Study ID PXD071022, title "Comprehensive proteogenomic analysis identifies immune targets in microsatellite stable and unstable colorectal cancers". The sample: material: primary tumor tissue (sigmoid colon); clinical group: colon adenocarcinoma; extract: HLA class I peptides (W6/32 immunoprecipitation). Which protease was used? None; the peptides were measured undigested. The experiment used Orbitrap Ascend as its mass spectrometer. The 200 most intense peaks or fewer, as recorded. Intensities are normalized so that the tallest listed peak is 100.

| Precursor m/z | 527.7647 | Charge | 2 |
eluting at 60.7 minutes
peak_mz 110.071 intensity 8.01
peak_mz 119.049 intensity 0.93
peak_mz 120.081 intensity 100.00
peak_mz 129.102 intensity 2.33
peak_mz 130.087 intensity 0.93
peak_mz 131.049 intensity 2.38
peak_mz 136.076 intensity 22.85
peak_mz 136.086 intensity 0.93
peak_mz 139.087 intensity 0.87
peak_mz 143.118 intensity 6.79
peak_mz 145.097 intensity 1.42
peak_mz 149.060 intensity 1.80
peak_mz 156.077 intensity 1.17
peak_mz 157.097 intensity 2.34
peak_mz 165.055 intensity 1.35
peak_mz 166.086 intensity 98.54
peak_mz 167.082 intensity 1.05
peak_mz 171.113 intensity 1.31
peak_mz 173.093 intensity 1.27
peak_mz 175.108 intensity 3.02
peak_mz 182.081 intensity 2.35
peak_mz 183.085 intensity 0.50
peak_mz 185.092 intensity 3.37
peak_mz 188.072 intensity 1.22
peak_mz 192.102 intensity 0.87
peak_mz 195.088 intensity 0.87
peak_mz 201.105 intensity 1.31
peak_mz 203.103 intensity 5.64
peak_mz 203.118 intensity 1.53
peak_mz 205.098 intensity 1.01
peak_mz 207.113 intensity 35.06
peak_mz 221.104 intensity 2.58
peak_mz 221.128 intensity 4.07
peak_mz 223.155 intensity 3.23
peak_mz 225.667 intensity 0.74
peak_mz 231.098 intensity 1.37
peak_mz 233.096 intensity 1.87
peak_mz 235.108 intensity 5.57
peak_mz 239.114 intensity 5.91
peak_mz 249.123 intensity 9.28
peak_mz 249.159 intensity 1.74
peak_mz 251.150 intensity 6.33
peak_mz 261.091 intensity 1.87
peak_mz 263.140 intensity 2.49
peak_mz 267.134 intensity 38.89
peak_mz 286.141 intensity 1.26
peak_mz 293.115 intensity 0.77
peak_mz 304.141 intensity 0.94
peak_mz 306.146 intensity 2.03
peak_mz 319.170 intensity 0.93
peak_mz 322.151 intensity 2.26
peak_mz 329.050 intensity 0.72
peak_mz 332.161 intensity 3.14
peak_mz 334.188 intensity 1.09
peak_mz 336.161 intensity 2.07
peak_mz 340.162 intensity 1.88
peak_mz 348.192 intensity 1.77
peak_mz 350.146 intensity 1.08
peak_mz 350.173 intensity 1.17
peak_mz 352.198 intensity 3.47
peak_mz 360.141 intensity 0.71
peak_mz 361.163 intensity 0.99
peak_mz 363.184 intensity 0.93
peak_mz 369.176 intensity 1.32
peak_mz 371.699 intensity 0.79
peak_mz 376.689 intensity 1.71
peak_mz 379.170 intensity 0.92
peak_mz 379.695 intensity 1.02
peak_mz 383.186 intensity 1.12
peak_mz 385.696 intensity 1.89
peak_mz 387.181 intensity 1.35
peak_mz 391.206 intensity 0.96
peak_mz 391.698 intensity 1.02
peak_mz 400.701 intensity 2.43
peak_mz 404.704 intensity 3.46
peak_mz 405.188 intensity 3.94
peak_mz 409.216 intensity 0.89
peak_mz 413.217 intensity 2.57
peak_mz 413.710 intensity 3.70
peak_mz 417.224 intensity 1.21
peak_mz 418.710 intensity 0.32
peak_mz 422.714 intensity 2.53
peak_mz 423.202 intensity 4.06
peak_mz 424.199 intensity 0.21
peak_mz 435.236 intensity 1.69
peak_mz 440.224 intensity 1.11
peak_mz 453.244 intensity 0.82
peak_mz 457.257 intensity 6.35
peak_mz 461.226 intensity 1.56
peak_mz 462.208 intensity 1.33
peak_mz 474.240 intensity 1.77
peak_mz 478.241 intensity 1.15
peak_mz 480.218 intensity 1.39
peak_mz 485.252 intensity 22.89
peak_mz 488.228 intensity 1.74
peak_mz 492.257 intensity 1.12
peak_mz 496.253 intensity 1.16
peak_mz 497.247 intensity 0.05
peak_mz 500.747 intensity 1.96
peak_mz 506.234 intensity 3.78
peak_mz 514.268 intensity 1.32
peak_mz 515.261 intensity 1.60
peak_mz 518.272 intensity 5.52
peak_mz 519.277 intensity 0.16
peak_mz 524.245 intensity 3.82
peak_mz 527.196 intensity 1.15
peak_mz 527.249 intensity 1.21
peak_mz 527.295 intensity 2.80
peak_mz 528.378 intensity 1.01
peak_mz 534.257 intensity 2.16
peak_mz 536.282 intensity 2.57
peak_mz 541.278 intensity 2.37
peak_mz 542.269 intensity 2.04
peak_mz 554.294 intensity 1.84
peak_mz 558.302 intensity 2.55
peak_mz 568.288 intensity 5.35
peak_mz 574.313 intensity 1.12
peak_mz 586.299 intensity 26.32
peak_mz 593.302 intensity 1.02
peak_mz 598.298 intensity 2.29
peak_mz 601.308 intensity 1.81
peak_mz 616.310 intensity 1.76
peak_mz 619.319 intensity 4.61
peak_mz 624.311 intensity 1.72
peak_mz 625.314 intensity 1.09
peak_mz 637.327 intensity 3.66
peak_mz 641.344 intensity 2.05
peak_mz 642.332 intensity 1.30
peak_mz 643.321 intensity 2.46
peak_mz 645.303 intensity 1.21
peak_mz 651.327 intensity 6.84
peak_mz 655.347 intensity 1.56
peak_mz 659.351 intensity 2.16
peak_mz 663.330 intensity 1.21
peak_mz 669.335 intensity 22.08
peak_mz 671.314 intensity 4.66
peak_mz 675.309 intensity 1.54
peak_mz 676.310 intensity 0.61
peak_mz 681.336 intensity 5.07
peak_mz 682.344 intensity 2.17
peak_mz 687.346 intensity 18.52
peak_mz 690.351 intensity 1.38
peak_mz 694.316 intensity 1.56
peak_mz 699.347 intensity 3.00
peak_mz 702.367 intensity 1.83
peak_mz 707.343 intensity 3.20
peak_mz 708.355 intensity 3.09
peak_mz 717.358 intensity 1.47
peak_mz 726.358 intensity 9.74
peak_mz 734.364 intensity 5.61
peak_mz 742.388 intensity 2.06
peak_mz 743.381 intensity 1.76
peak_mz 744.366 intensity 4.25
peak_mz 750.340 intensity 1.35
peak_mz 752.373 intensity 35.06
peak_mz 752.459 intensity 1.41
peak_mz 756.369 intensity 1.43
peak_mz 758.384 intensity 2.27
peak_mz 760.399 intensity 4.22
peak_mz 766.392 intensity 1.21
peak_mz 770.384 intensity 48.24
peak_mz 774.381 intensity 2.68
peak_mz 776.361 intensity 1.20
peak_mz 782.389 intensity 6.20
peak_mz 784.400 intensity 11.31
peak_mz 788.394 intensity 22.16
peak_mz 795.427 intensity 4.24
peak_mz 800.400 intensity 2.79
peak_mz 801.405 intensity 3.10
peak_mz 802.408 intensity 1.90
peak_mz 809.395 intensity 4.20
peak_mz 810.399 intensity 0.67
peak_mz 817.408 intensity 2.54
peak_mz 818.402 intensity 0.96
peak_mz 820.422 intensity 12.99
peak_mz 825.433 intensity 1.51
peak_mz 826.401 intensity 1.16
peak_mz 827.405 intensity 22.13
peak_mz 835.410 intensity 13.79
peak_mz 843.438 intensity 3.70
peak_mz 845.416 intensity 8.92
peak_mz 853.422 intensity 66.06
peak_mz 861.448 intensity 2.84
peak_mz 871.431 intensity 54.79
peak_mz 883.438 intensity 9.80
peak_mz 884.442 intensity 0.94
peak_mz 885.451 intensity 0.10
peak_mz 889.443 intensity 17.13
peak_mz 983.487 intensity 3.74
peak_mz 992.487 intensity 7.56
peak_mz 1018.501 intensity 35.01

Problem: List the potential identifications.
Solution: AYLHTTTTF
Confidence in the match: 0.99

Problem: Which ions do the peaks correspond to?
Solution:
mz,ion
110.07,imm(H)
120.08,imm(F)
136.08,imm(Y)
166.09,y1+
175.11,internal TT-CO
185.09,internal TT-H2O
203.10,internal TT
207.11,a2+
221.10,internal HT-H2O
223.16,internal LH-CO
235.11,b2+
239.11,internal HT
249.12,y2-H2O+
251.15,internal LH
267.13,y2+
322.15,internal HTT-H2O
334.19,internal LHT-H2O
340.16,internal HTT
348.19,b3+
350.17,y3-H2O+
352.20,internal LHT
385.70,b7-H2O++
453.24,internal LHTT
457.26,a4+
485.25,b4+
515.26,internal YLHT
558.30,a5+
568.29,b5-H2O+
586.30,b5+
659.35,a6+
669.34,b6-H2O+
687.35,b6+
707.34,y6+
760.40,a7+
770.38,b7-H2O+
788.39,b7+
820.42,y7+
861.45,a8+
871.43,b8-H2O+
889.44,b8+
983.49,y8+

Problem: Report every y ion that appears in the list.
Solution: y1, y2, y6, y7 and y8.

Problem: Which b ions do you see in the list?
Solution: b2, b3, b4, b5, b6, b7 and b8.

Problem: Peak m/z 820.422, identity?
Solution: Ion y7+ is the peak at m/z 820.422: the last 7 residues (LHTTTTF), charge 1+.